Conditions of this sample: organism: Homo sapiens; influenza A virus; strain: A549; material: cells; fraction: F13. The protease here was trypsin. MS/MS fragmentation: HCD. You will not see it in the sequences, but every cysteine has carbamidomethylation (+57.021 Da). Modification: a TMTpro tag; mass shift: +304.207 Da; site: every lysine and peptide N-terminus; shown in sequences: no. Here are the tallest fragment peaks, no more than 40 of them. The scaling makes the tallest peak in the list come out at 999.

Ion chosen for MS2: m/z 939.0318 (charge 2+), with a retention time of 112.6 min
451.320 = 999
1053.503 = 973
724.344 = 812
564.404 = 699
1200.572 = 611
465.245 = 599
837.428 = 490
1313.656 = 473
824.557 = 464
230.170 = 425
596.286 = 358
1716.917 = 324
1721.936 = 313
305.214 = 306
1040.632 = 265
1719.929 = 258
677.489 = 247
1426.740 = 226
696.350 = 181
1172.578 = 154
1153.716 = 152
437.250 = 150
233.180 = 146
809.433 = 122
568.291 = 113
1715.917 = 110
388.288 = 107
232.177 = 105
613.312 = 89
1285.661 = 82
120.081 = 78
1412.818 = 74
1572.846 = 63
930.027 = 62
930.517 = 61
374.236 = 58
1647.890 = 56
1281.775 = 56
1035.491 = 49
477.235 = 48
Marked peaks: 451.320 (y1 +K) | 564.404 (y2 +L) | 677.489 (y3 +I) | 824.557 (y4 +F) | 1040.632 (y6 +TD) | 1153.716 (y7 +L) | 1281.775 (y8 +Q) | 1412.818 (y9 +M) | 465.245 (b1 +C) | 596.286 (b2 +M) | 724.344 (b3 +Q) | 837.428 (b4 +L) | 1053.503 (b6 +TD) | 1200.572 (b7 +F) | 1313.656 (b8 +I) | 1426.740 (b9 +L) | 1035.491 (b6-H2O) | 437.250 (a1) | 568.291 (a2) | 696.350 (a3) | 809.433 (a4) | 1172.578 (a7) | 1285.661 (a8) | 930.027 (parent-H2O^2+) | 930.517 (parent-NH3^2+) | 477.235 (internal-LTDF) | 120.081 (immonium F) | 305.214 (cleaved tag)
Possible sequences:
1. CMQLTDFILK (99%)
PTMs: only the fixed ones
Monoisotopic mass: 1876.0448 Da
Mass error: +2.3 ppm
Explained intensity: 81%
Bonds covered: 8 of 9
Protein match: Large ribosomal subunit protein eL14 (RPL14, P50914)
Protein positions: 54-63
Protein's organism: Homo sapiens
Observed mass: 1876.049 Da